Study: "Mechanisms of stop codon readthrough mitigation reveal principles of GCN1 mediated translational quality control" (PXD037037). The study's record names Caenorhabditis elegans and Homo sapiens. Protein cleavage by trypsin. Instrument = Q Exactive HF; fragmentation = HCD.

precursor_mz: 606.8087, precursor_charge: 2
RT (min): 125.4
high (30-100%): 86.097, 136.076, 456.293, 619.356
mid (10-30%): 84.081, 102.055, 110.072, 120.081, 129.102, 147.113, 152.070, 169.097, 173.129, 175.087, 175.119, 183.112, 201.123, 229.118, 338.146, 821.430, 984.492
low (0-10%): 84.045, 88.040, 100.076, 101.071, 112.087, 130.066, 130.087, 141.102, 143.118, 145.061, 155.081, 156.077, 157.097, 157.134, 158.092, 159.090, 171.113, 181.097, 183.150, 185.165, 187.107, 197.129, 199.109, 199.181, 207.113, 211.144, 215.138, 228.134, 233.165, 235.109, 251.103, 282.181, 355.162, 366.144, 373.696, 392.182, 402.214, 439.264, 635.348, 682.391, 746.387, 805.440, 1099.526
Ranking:
- LDYW[Oxidation]YPAIR	favoured
Precursor neutral mass: 1211.603 Da
Explained peaks: 86.097 (immonium L/I) | 88.040 (immonium D) | 112.087 (immonium R-NH3) | 136.076 (immonium Y) | 141.102 (int PA-CO) | 158.092 (y1-NH3+) | 159.090 (immonium W) | 169.097 (int PA) | 175.119 (y1+) | 201.123 (a2+) | 229.118 (b2+) | 282.181 (int PAI) | 366.144 (int YW[Oxidation]) | 392.182 (b3+) | 439.264 (y4-NH3+) | 456.293 (y4+) | 619.356 (y5+) | 821.430 (y6+) | 984.492 (y7+) | 1099.526 (y8+)